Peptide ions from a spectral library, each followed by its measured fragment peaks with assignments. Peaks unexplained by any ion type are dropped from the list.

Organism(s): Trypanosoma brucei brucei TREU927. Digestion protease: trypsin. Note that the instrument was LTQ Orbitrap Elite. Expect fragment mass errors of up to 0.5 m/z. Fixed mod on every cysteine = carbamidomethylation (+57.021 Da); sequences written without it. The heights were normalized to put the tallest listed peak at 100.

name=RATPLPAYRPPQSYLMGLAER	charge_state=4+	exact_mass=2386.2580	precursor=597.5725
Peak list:
(270.22, 7) (b5 2+)
(375.33, 9) (y3)
(395.51, 8) (y7 2+)
(488.26, 11) (y4)
(528.38, 9) (y5-NH3)
(533.84, 20) (b14 3+)
(539.43, 32) (b5)
(540.47, 8) (b5 13C)
(545.30, 53) (y5)
(546.33, 12) (y5 13C)
(571.52, 28) (b15 3+)
(615.23, 22) (b16 3+)
(617.25, 81) (y16 3+)
(634.41, 28) (b17 3+)
(672.04, 24) (b18 3+)
(676.38, 31) (y6)
(695.54, 31) (b19 3+)
(709.42, 12) (b13-H2O 2+)
(718.70, 19) (b13 2+)
(800.15, 100) (b14 2+)
(841.16, 10) (y14 2+)
(856.83, 50) (b15 2+)
(925.32, 28) (y16 2+)
(950.88, 10) (b17 2+)
Match confidence: 99%

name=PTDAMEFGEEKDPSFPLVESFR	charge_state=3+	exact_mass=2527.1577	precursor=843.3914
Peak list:
(637.42, 41) (y5)
(676.05, 96) (b12 2+)
(711.55, 34) (y12 2+)
(775.99, 89) (y13 2+)
(847.65, 41) (y7)
(869.24, 69) (y15 2+)
(1007.24, 75) (y17 2+)
(1072.98, 61) (y18 2+)
(1165.83, 100) (y20 2+)
(1178.78, 96) (y10)
(1179.73, 55) (y10 13C)
Match confidence: 99%